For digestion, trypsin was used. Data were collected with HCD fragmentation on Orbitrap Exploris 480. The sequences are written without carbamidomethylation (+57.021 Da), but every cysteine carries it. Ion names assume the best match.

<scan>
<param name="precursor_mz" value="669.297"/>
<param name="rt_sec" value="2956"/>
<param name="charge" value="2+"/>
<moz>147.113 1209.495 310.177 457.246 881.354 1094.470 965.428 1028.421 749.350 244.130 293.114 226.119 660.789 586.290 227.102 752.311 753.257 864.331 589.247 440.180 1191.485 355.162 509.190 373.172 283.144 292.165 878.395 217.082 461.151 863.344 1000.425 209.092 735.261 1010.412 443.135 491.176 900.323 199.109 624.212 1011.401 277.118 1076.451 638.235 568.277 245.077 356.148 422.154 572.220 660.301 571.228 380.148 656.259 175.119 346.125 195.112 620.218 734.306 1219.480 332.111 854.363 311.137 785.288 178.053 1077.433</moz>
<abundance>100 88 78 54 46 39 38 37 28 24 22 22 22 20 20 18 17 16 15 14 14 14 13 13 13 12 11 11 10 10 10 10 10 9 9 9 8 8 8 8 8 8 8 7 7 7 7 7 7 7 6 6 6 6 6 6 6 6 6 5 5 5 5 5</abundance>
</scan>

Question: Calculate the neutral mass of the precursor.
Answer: Neutral mass: 1336.579 Da; formula: (m/z − 1.00728) × 2.

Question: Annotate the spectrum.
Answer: 147.113 is y1+ | 217.082 is int. ES | 226.119 is b2-H2O+ | 227.102 is b2-NH3+ | 244.130 is b2+ | 245.077 is int. DE | 277.118 is int. EF | 283.144 is int. FY-CO | 292.165 is y2-H2O+ | 293.114 is int. EY | 310.177 is y2+ | 311.137 is int. FY | 332.111 is int. DES | 346.125 is int. ESE | 355.162 is b3-H2O+ | 356.148 is b3-NH3+ | 373.172 is b3+ | 380.148 is int. SEY | 422.154 is int. EYE | 440.180 is int. YEF | 457.246 is y3+ | 461.151 is int. DESE | 509.190 is int. ESEY | 568.277 is y4-H2O+ | 572.220 is b5-NH3+ | 586.290 is y4+ | 589.247 is b5+ | 660.789 is precursor-NH3++ | 734.306 is b6-H2O+ | 749.350 is y5+ | 752.311 is b6+ | 863.344 is b7-H2O+ | 864.331 is b7-NH3+ | 878.395 is y6+ | 881.354 is b7+ | 965.428 is y7+ | 1000.425 is a8+ | 1010.412 is b8-H2O+ | 1011.401 is b8-NH3+ | 1028.421 is b8+ | 1076.451 is y8-H2O+ | 1077.433 is y8-NH3+ | 1094.470 is y8+ | 1191.485 is b9+ | 1209.495 is y9+

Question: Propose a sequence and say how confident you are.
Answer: KDESEYEFYK
ID confidence: 0.99

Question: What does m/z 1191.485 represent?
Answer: The ion at m/z 1191.485 is b9+, corresponding to the first 9 residues (KDESEYEFY), charge 1+.